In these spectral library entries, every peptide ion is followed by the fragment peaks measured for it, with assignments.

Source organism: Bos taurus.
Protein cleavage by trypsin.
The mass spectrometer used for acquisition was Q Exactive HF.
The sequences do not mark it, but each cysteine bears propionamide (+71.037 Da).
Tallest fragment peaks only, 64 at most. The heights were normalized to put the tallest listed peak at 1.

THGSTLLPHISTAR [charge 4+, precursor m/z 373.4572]
110.0716/0.20 "H immonium"
120.0807/0.32
127.0505/0.10
129.1023/0.58
130.0864/0.24
136.0758/0.10
141.1019/0.07
143.1177/0.10
147.1127/1.00
155.0816/0.10
157.1324/0.10
166.0616/0.12
169.0974/0.10
171.1134/0.25
171.1496/0.24
173.1288/0.18
175.1188/0.27 "y1"
195.1228/0.10
199.1077/0.16
199.1801/0.39
201.1232/0.08
207.1245/0.10
212.9741/0.27
223.1548/0.08
226.1190/0.11
227.1762/0.19
235.1186/0.30
239.1145/0.15 "b2"
244.1292/0.10
244.1661/0.10
260.1974/0.18
262.1508/0.09
267.1192/0.07
270.1468/0.11
285.0103/0.07
287.0087/0.13
288.2029/0.10
296.1347/0.08 "b3"
322.6891/0.96
342.6920/0.50 "y6^2"
355.0702/0.19
357.0663/0.33
357.2114/0.30
363.1984/0.19
364.1958/0.09
364.7026/0.07
375.1996/0.39
391.2187/0.50 "y7^2"
434.2362/0.31 "y4"
447.7623/0.10 "y8^2"
460.2497/0.09
460.7296/0.09
462.2708/0.08
466.2021/0.11 "b5-H2O"
476.2827/0.26
484.2189/0.08 "b5"
499.5840/0.07
505.2743/0.16
547.3203/0.95 "y5"
579.2916/0.13 "b6-H2O"
597.2983/0.19 "b6"
644.3799/0.12
684.3836/0.13 "y6"
749.3980/0.17
Chance of being right: 99%

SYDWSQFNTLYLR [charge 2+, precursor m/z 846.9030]
120.0809/0.32 "F immonium"
129.1022/0.29
136.0754/0.20 "Y immonium"
147.1127/0.17
159.0915/0.59 "W immonium"
165.3130/0.13
174.1443/0.13
175.1182/0.55 "y1"
182.7221/0.12
212.1024/0.21
223.1084/0.77 "a2"
247.6225/0.12
251.1032/0.24 "b2"
273.2539/0.14
274.1181/0.20 "int. WS"
288.2051/0.18 "y2"
303.5462/0.23
303.5829/0.26
366.1284/0.48 "b3"
451.2664/0.24 "y3"
483.2193/0.19
584.3134/0.41
697.3983/0.18
714.6760/0.15
779.4407/0.35 "y6"
789.3543/0.13
926.5025/0.49 "y7"
938.5114/0.23
1054.5601/0.52 "y8"
1123.6067/0.14 "y9-H2O"
1141.6008/1.00 "y9"
1290.1265/0.15
1442.7056/0.21 "y11"
Chance of being right: 99%